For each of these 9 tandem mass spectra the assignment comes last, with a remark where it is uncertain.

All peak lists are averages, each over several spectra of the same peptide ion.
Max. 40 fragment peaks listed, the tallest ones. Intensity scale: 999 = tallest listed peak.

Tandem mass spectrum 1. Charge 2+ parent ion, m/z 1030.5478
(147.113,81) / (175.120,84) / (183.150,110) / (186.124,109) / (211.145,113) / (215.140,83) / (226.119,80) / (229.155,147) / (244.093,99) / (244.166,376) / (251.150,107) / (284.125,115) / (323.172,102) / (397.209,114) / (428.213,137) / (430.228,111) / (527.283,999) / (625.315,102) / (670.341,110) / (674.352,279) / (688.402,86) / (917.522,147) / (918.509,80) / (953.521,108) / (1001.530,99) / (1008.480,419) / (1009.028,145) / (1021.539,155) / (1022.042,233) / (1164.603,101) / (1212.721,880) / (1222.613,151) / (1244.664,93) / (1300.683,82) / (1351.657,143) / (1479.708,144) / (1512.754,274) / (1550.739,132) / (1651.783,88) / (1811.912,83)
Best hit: GVAGSGQEISTRPFQLVTGR
Estimated probability: 60%
Matched peaks: y(1) (175.120), y(8) (917.522), y(11)-NH3 (1244.664), b(13)-H2O (1222.613), b(18)-NH3 (1811.912), precursor-H2O²⁺ (1021.539), precursor-NH3²⁺ (1022.042)

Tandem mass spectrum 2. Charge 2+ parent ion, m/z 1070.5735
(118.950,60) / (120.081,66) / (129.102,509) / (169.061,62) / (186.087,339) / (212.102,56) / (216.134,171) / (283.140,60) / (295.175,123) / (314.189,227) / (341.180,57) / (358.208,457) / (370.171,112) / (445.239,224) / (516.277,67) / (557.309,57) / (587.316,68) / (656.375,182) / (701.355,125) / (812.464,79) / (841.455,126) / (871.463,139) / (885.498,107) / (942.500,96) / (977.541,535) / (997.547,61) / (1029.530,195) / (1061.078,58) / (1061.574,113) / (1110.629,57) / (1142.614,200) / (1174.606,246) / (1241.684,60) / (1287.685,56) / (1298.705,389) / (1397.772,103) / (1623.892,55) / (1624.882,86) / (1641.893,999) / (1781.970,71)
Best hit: GQ(deam)PSKPFVGVLSAGINAASPNK
Estimated probability: 99%
Calculated mass: 2139.1324 Da
Explained intensity: 82%
Taxon: Escherichia coli
Matched peaks: y(3) (358.208), y(4) (445.239), y(5) (516.277), y(6) (587.316), y(7) (701.355), y(9) (871.463), y(10) (942.500), y(11) (1029.530), y(12) (1142.614), y(13) (1241.684), y(14) (1298.705), y(15) (1397.772), y(17) (1641.893), y(18)²⁺ (885.498), y(20)²⁺ (977.541), b(17) (1624.882), y(1)-H2O (129.102), y(3)-NH3 (341.180), y(17)-H2O (1623.892), b(2)-H2O (169.061), precursor-H2O²⁺ (1061.574), NA internal (186.087), PN internal (212.102), SK internal (216.134), ASPN internal (370.171), PSKPF internal (557.309), PSKPFV internal (656.375), imm(F) (120.081)

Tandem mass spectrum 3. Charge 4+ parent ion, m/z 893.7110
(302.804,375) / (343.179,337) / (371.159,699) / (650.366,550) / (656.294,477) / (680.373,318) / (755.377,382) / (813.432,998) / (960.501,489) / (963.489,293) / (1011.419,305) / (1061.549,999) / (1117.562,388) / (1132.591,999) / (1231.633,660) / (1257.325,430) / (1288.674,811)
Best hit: GWVPDGAIHAIADVLGIPASDVEGVATFYSQIFR
Estimated probability: 90%
Calculated mass: 3570.8147 Da
Explained intensity: 62%
Taxon: Escherichia coli
Matched peaks: y(5) (650.366), y(6) (813.432), y(7) (960.501), y(8) (1061.549), y(9) (1132.591), y(11) (1288.674), b(3) (343.179), PASD internal (371.159)

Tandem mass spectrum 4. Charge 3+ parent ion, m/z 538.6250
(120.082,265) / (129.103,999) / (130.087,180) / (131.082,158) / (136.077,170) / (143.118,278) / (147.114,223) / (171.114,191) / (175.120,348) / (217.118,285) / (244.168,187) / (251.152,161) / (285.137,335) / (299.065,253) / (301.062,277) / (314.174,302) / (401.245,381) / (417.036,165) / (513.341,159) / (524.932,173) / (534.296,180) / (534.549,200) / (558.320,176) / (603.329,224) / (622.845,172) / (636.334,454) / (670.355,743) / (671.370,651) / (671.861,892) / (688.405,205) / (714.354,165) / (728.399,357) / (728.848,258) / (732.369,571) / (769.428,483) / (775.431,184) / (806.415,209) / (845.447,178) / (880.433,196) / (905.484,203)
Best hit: GRLDVEVIEQN(deam)GRK
Estimated probability: 90%
Calculated mass: 1612.8533 Da
Explained intensity: 31%
Matched peaks: y(1) (147.114), y(5) (603.329), y(6) (732.369), y(7) (845.447), b(6) (670.355), b(7) (769.428), y(1)-H2O (129.103), y(1)-NH3 (130.087), y(6)-H2O (714.354)

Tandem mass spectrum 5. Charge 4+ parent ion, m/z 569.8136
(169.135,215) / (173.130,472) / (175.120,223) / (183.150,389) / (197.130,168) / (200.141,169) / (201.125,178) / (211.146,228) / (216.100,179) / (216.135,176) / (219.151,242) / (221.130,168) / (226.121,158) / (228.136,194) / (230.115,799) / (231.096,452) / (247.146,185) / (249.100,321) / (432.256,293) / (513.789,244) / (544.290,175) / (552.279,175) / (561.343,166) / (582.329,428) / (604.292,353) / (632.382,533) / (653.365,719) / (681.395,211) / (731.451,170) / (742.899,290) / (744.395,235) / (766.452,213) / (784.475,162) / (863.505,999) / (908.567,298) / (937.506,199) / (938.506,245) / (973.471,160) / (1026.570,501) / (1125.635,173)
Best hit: GYKLVAVGN(deam)TFVYPIAGYSKK
Estimated probability: 90%
Calculated mass: 2275.2253 Da
Explained intensity: 39%
Taxon: Escherichia coli
Matched peaks: y(5) (582.329), y(6) (653.365), y(7) (766.452), y(8) (863.505), y(8)²⁺ (432.256), y(9) (1026.570), y(9)²⁺ (513.789), y(10) (1125.635), b(5) (561.343), b(6) (632.382), b(7) (731.451), AVG internal (228.136)

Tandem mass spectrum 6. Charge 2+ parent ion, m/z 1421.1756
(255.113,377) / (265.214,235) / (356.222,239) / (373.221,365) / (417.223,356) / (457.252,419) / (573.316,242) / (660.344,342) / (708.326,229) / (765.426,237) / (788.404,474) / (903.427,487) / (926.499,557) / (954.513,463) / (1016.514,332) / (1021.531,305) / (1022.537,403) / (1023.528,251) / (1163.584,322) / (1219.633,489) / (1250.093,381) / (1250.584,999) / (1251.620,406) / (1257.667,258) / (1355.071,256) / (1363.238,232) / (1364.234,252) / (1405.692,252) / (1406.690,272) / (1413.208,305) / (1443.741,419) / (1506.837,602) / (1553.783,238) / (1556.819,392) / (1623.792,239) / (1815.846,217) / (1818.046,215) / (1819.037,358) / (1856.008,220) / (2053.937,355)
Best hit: GVSVPN(deam)GFATTADAFNQFLDQSGVNQR
Estimated probability: 90%
Calculated mass: 2840.3366 Da
Explained intensity: 36%
Taxon: Escherichia coli
Matched peaks: y(3) (417.223), y(5) (573.316), y(6) (660.344), y(7) (788.404), y(8) (903.427), y(9) (1016.514), y(10) (1163.584), y(12) (1405.692), y(14) (1623.792), y(23)²⁺ (1250.093), b(20) (2053.937), y(23)²⁺ 13C (1250.584), y(12) 13C (1406.690)

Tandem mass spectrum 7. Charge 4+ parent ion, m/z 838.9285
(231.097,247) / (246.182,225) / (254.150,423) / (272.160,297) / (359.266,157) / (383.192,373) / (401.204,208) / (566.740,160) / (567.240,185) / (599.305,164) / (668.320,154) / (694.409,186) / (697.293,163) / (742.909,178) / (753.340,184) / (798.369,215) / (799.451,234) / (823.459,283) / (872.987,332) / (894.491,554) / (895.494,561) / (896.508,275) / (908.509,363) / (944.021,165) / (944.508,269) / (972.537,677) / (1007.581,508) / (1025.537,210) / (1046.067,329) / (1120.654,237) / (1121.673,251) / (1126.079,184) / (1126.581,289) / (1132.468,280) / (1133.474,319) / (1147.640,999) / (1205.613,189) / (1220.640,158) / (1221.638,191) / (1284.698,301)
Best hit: GITEPTPTFSAC(cam)FGAAFLSLHPTQYAEVLVK
Estimated probability: 99%
Calculated mass: 3351.6850 Da
Explained intensity: 55%
Taxon: Escherichia coli
Matched peaks: y(2) (246.182), y(3) (359.266), y(10) (1147.640), y(11) (1284.698), y(13)²⁺ (742.909), y(14)²⁺ (799.451), y(15)²⁺ (872.987), y(16)²⁺ (908.509), y(17)²⁺ (944.021), y(18)²⁺ (972.537), y(19)²⁺ (1046.067), y(20)²⁺ (1126.079), b(3) (272.160), b(4) (401.204), b(6) (599.305), b(3)-H2O (254.150), b(4)-H2O (383.192), TE internal (231.097), y(17)²⁺ 13C (944.508), y(20)²⁺ 13C (1126.581)

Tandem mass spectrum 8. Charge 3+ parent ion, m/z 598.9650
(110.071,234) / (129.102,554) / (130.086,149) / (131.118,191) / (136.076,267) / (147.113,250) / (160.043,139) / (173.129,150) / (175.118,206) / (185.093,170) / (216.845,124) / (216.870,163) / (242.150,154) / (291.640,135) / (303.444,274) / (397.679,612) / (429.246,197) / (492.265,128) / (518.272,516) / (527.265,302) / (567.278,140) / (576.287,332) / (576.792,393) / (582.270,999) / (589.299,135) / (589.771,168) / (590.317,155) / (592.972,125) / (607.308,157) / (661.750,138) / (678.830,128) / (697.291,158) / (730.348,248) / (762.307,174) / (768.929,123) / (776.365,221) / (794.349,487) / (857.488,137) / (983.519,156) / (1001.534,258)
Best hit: GRKLSISDGSPDPYM(ox)R
Estimated probability: 90%
Calculated mass: 1793.8730 Da
Explained intensity: 50%
Matched peaks: y(1) (175.118), y(4) (582.270), y(4)²⁺ (291.640), y(5) (697.291), y(6) (794.349), y(6)²⁺ (397.679), b(8) (857.488), b(8)²⁺ (429.246), b(10) (1001.534), b(12)²⁺ (607.308), y(4)-CH4SO (518.272), y(6)-CH4SO (730.348), b(10)-H2O (983.519), b(10)-H2O²⁺ (492.265), SP internal (185.093), imm(Y) (136.076)

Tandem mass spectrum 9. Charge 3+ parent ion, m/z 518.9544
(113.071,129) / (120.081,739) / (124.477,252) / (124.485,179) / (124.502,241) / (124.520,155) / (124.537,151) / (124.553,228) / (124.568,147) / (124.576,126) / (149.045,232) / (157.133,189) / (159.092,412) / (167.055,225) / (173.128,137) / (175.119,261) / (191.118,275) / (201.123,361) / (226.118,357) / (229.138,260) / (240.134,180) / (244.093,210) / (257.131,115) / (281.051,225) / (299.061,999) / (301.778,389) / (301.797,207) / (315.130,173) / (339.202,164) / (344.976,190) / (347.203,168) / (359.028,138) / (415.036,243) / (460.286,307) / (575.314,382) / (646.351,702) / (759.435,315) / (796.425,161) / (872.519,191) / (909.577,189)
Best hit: GTVEAPQLLADITAR
Estimated probability: 99%
Calculated mass: 1553.8413 Da
Explained intensity: 26%
Taxon: Escherichia coli
Matched peaks: y(1) (175.119), y(3) (347.203), y(4) (460.286), y(5) (575.314), y(6) (646.351), y(7) (759.435), y(8) (872.519), b(8) (796.425), b(3)-H2O (240.134), PQL internal (339.202)

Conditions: organism=Escherichia coli. Acquired with HCD fragmentation.